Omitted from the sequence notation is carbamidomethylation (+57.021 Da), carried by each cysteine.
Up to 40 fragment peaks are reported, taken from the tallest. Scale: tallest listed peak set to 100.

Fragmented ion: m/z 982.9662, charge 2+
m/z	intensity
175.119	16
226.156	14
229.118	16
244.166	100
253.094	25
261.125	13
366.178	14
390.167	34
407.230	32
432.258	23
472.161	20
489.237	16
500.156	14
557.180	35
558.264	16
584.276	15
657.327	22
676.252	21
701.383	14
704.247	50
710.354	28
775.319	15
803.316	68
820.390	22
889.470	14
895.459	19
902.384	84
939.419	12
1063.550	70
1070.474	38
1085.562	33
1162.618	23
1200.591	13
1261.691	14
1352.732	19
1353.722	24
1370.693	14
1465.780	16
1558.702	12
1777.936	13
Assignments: y(2) 244.166, y(3) 407.230, y(7) 895.459, y(9) 1063.550, y(10) 1162.618, y(11) 1261.691, y(13) 1465.780, b(4) 500.156, b(5) 557.180, b(6) 704.247, b(7) 803.316, b(8) 902.384, b(10) 1070.474, b(14) 1558.702, y(2)-18 226.156, a(4) 472.161, a(6) 676.252, a(7) 775.319, internal-EV 229.118, internal-PY 261.125, internal-PYE 390.167, internal-PYEV 489.237, internal-PAPYEV 657.327
Possible peptides:
  SDCHGFVVPAPYEVYPK (very high, 99%)
Chemical formula: C91H129N21O26S
Calculated monoisotopic mass: 1963.9138 Da
Precursor mass error: +2.0 ppm
Matched intensity: 70%
Bond coverage: 8 of 16
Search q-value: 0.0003
Order not fixed by the main ion series: S1-H4, P9-A10, P11-V14, P16-K17

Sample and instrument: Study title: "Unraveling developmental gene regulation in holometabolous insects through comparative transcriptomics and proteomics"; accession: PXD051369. Biological source: Bombyx mori. Experimental condition: material: whole animal; time: pupa, day 3 post-pupation; stage: pupa. Protease for the digest: trypsin. Instrument = Orbitrap Exploris 480; fragmentation = HCD.